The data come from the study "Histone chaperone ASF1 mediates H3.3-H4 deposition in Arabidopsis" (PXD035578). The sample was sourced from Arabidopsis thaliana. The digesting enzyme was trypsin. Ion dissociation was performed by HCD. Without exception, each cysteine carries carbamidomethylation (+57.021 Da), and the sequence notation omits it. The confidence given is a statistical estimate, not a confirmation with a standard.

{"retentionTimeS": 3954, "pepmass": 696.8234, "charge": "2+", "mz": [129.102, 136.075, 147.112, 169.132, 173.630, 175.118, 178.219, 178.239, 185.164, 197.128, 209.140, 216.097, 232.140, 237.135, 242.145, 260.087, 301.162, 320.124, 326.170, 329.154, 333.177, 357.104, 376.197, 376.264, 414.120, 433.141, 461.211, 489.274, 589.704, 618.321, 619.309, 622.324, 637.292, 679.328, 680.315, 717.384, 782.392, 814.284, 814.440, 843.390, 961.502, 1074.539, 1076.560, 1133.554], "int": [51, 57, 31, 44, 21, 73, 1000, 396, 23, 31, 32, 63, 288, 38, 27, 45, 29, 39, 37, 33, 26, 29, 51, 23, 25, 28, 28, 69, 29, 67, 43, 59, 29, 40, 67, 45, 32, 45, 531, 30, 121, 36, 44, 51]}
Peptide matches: {"GDSGDFPVEISNR": 0.99}
Mass error: +0.4 ppm; Share of listed intensity explained: 30%; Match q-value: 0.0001; Measured neutral mass: 1391.632 Da; Order not shown by the fragments: G1-S3, G4-D5, S11-N12
Peak labels:
y1	175.118
b3	260.087
GDF internal	320.124
PVE internal	326.170
y3	376.197
b5-18	414.120
y4	489.274
y5	618.321
y6	717.384
y7	814.440
y8	961.502
y10	1133.554